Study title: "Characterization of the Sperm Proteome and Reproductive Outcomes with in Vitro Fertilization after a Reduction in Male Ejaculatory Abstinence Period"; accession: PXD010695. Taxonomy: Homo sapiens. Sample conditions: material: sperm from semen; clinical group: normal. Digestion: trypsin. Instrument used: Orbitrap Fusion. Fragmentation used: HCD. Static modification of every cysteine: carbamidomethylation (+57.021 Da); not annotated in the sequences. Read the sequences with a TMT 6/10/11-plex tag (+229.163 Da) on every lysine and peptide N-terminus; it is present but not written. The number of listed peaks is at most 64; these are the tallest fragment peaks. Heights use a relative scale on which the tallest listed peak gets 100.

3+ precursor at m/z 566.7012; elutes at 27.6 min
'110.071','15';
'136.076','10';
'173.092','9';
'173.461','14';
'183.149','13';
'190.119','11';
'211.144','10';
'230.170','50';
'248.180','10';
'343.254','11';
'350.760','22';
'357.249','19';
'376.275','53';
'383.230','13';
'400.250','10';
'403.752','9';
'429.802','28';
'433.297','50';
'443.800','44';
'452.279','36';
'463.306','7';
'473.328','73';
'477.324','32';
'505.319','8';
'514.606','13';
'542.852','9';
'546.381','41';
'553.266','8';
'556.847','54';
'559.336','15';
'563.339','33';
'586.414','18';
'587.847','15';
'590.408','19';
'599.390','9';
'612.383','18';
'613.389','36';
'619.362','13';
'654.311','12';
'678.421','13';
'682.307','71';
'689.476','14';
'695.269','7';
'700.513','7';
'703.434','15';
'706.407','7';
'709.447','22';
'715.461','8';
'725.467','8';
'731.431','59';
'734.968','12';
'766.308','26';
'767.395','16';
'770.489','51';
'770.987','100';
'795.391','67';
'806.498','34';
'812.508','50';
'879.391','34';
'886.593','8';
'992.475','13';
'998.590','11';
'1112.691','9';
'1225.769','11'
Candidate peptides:
#1 LKWPELPK | secure
Modifications: only the fixed ones; Calculated mass: 1697.0848 Da; Explained intensity: 31%; Bonds covered: 7 of 7; Taxon: Homo sapiens; Order not fixed by the main ion series: none
Assignments: 376.275 [y1+]; 473.328 [y2+]; 586.414 [y3+]; 715.461 [y4+]; 812.508 [y5+]; 998.590 [y6+]; 678.421 [y7++]; 343.254 [b1+]; 700.513 [b2+]; 350.760 [b2++]; 886.593 [b3+]; 443.800 [b3++]; 1112.691 [b5+]; 556.847 [b5++]; 1225.769 [b6+]; 613.389 [b6++]; 230.170 [intact tag]